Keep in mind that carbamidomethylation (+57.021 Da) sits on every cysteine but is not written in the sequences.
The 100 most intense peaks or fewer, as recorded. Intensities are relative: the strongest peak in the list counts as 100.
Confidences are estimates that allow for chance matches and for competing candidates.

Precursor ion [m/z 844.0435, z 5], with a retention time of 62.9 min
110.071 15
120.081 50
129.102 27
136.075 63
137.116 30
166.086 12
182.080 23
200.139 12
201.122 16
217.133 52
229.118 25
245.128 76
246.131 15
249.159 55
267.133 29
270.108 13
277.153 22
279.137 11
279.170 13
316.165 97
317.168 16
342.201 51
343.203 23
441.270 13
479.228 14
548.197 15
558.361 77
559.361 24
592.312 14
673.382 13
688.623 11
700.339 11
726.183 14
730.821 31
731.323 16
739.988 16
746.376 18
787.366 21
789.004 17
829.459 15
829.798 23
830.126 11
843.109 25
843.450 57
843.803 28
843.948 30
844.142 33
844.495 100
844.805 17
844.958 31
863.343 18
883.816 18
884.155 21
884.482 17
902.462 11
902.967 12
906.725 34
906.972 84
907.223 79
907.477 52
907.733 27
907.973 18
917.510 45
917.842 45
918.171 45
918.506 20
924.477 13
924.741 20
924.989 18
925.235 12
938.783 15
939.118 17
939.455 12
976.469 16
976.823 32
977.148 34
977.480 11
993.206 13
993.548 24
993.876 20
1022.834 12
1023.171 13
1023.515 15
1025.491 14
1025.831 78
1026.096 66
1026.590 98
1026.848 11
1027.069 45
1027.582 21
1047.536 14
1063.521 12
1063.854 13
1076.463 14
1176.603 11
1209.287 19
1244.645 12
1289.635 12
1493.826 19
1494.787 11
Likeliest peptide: YIPFAPGDYDVNITYGGAHIPGSPFRVPVKDVVDPSKVK as its M+1 isotope [85%]
Chemical formula: C197H296N48O55; Explained intensity: 36%; Species: Homo sapiens; Residues the ladder does not order: Y1-I2, P3-A5, P6-G7, D8-V11, N12-I13, G16-I20, P21-V33, P35-K39
Marked peaks: 110.071 (immonium H), 120.081 (immonium F), 129.102 (y1-18), 136.075 (immonium Y), 249.159 (a2), 270.108 (int(PGD)), 277.153 (b2), 316.165 (int(PFA)), 317.168 (int(PFA)+i), 548.197 (int(PGDYD)), 558.361 (y5), 559.361 (y5+i), 592.312 (b5), 673.382 (y6), 746.376 (b7), 829.459 (y24^3), 829.798 (y24^3+i), 830.126 (y24^3+2i), 883.816 (y25^3), 884.155 (y25^3+i), 884.482 (y25^3+2i), 917.510 (y26^3), 917.842 (y26^3+i), 918.171 (y26^3+2i), 918.506 (y26^3+3i), 993.206 (y28^3), 993.548 (y28^3+i), 993.876 (y28^3+2i), 1026.096 (y19^2), 1026.590 (y19^2+i)

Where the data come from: Taxonomy: Homo sapiens. The sample: material: cell lysate; method: SILAC, Q Exactive; silac pair: MCF-10A vs MCF-7. For these spectra the fragmentation method was HCD.